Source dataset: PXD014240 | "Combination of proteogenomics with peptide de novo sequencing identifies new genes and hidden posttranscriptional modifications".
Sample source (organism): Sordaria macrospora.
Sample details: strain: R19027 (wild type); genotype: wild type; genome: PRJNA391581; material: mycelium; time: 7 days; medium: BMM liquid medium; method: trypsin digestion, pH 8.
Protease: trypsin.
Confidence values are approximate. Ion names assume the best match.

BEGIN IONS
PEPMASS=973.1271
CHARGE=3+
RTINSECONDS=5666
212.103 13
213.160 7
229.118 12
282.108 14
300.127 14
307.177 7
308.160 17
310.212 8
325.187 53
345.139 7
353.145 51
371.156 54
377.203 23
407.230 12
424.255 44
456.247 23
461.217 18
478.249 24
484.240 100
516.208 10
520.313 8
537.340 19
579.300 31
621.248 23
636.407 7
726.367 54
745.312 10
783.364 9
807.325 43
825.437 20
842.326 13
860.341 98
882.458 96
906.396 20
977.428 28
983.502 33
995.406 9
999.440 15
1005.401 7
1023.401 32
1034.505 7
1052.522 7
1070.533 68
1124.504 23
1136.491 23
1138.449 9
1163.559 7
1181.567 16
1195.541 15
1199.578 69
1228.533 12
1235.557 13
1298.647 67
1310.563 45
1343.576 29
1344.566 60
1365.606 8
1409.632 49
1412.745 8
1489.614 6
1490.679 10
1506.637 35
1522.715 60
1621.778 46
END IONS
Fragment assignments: 213.160 internal IV; 229.118 internal VE; 282.108 b3-18; 345.139 internal TGAD; 353.145 b4-18; 371.156 b4; 377.203 y3; 456.247 a5; 478.249 y4; 484.240 b5; 516.208 internal PW(ox)SE; 579.300 y5; 726.367 y6; 783.364 b7; 825.437 y7; 882.458 y8; 983.502 y9; 999.440 b9; 1052.522 y10-18; 1070.533 y10; 1181.567 y11-18; 1199.578 y11; 1298.647 y12; 1343.576 b13; 1506.637 b14
Plausible peptides: {"DPSAIPW(ox)SETGADYIVESTGVFTTTEK": 0.70}